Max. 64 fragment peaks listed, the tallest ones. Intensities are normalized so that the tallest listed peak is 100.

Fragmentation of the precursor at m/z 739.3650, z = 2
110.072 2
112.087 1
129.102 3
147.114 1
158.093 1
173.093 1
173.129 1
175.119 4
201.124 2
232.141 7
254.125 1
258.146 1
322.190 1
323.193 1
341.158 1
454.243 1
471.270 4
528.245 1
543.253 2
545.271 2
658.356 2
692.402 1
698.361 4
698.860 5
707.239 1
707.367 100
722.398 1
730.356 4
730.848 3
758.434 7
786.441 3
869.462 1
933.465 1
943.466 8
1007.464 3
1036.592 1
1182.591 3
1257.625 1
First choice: LSNRPAFM[Oxidation]PSEGR - confident, 99%
Formula: C62H100N20O20S | Precursor mass error: +0.7 ppm | Share of listed intensity explained: 78% | Cleavages seen: 5 of 12 | Measured neutral mass: 1476.715 Da
Assignments:
y1 175.119
y2 232.141
y5 545.271
y9 1007.464
b2 201.124
b4 471.270
b8 933.465
y1-NH3 158.093
y5-NH3 528.245
y9-CH4SO 943.466
b4-NH3 454.243
b8-CH4SO 869.462
b11-CH4SO 1182.591
a2 173.129
p-CH4SO(2+) 707.367
p-H2O(2+) 730.356
p-NH3(2+) 730.848
imm R-NH3 112.087

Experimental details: Source species: Homo sapiens. Experimental condition: material: integrin adhesion complexes from keratinocytes; time: 72 h culture; extract: DTBP-crosslinked integrin adhesion complex isolation, in-gel trypsin digestion. The protease here was trypsin. Data acquired on Q Exactive HF.